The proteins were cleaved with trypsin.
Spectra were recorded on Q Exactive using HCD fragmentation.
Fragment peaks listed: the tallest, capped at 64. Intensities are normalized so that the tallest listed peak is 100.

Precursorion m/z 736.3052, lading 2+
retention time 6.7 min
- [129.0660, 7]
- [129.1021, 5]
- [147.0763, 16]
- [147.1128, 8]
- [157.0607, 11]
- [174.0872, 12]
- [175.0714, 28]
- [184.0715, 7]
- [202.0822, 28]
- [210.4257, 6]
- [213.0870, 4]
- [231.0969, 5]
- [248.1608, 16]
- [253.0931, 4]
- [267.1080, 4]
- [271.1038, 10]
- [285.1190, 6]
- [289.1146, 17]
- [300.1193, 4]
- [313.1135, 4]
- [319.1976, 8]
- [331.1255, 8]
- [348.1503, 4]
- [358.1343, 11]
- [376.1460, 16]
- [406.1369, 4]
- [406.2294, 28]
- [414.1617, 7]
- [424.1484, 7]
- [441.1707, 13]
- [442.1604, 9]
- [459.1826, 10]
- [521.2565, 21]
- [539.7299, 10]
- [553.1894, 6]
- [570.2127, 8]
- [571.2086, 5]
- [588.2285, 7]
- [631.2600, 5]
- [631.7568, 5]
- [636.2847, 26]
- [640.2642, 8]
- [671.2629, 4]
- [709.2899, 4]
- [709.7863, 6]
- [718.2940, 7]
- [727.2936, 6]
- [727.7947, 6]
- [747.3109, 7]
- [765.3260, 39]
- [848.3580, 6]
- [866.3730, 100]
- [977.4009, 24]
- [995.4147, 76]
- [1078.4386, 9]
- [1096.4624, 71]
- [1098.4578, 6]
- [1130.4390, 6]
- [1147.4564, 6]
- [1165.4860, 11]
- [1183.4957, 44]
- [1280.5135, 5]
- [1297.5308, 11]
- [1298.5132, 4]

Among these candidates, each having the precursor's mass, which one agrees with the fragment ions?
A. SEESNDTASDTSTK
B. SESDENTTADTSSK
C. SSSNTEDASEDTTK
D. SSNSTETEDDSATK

Choice D (SSNSTETEDDSATK). Match counts for b and y ions: 2 for A, 1 for B, 8 for C and 15 for D.

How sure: confident
Fragment matches: y1-H2O (129.1021), a2 (147.0763), y1 (147.1128), b2-H2O (157.0607), internal SN-CO (174.0872), b2 (175.0714), internal SN-H2O (184.0715), internal SN (202.0822), internal TE-H2O (213.0870), internal TE (231.0969), y2 (248.1608), b3-H2O (271.1038), b3 (289.1146), y3 (319.1976), a4 (348.1503), b4-H2O (358.1343), b4 (376.1460), y4 (406.2294), b5-H2O (459.1826), y5 (521.2565), y10-H2O++ (539.7299), b6-H2O (588.2285), y6 (636.2847), y12-H2O++ (640.2642), prec-H2O++ (727.2936), prec-NH3++ (727.7947), y7-H2O (747.3109), y7 (765.3260), y8-H2O (848.3580), y8 (866.3730), y9-H2O (977.4009), y9 (995.4147), y10 (1096.4624), y11-H2O (1165.4860), y11 (1183.4957), y12-NH3 (1280.5135), y12 (1297.5308)